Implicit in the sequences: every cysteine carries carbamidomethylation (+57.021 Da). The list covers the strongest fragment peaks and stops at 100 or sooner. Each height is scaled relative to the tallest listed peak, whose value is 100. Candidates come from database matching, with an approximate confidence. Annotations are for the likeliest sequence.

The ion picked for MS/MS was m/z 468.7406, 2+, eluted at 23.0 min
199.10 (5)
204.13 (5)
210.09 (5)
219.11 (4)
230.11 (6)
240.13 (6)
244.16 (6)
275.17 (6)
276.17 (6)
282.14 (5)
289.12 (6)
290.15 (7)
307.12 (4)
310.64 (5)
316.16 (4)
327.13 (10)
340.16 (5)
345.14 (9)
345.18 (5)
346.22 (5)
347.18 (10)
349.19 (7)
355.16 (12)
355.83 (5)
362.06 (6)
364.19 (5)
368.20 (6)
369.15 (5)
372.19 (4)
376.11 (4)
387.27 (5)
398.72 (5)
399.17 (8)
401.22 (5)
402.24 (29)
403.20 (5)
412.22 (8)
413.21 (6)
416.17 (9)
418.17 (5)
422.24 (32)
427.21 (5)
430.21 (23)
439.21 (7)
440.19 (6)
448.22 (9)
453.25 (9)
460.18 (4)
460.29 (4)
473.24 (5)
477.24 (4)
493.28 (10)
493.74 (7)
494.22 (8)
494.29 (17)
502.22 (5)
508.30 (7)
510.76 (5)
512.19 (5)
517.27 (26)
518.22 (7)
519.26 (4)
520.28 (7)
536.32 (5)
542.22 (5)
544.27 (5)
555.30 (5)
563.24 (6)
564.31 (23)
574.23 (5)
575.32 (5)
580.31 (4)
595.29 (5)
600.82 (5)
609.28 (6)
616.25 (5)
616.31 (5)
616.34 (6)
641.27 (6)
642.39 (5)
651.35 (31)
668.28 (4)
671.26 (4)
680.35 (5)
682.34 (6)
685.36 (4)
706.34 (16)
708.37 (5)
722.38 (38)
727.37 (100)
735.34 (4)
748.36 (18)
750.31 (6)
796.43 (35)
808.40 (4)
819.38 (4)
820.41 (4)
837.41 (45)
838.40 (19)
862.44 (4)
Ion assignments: 204.13: y2+; 422.24: y4+; 493.28: y5+; 564.31: y6+; 651.35: y7+; 722.38: y8+; 837.41: y9+; 355.16: b4-H2O+; 290.15: internal AAF; 345.14: internal DASA
Candidate peptides: {"VDASAAFAGK": 0.99}
Theoretical neutral mass: 935.4712 Da | Explained intensity: 23% | Bonds covered: 7 of 9 | Observed mass: 935.467 Da

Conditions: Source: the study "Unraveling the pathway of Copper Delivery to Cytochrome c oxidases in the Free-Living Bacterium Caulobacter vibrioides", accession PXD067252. Organism: Caulobacter vibrioides NA1000. The protease used was trypsin. These spectra were measured on timsTOF Pro.